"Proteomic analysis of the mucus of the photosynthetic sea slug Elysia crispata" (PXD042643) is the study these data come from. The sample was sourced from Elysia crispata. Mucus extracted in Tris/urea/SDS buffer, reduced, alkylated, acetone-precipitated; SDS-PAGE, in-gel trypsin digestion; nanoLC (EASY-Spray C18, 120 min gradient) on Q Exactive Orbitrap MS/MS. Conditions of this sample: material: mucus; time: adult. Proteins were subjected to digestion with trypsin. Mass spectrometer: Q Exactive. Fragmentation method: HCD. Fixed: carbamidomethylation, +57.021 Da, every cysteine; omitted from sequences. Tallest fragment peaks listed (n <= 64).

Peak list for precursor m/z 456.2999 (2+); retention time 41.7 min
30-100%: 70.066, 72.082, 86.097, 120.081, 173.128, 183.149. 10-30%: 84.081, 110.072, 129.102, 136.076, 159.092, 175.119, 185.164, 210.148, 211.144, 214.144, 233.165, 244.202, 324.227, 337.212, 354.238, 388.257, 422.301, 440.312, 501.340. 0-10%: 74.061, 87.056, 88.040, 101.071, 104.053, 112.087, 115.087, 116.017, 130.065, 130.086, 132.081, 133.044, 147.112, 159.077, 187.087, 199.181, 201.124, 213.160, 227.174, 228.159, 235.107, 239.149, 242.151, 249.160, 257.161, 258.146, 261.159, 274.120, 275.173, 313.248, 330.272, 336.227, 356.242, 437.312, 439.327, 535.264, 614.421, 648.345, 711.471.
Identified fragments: 147.112 = y1, 275.173 = y2, 388.257 = y3, 501.340 = y4, 614.421 = y5, 711.471 = y6, 356.242 = y6++, 201.124 = b2, 129.102 = y1-H2O, 130.086 = y1-NH3, 257.161 = y2-H2O, 258.146 = y2-NH3, 173.128 = a2, 324.227 = LPL internal, 437.312 = LPLI internal, 70.066 = Imm-P, 84.081 = Imm-K-NH3, 86.097 = Imm-L/I, 101.071 = Imm-Q
Ranked matches:
- SLPLILQK - 99%
Chemical formula: C43H78N10O11 | Mass error: +0.1 ppm | Share of listed intensity explained: 43% | Bonds covered: 6 of 7 | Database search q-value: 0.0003 | Protein match: Sulfatase N-terminal domain-containing protein (RRG08_027712, A0AAE0XM47) | Protein's organism: Elysia crispata | Measured neutral mass: 910.585 Da | Stretches of unproven order: S1-L2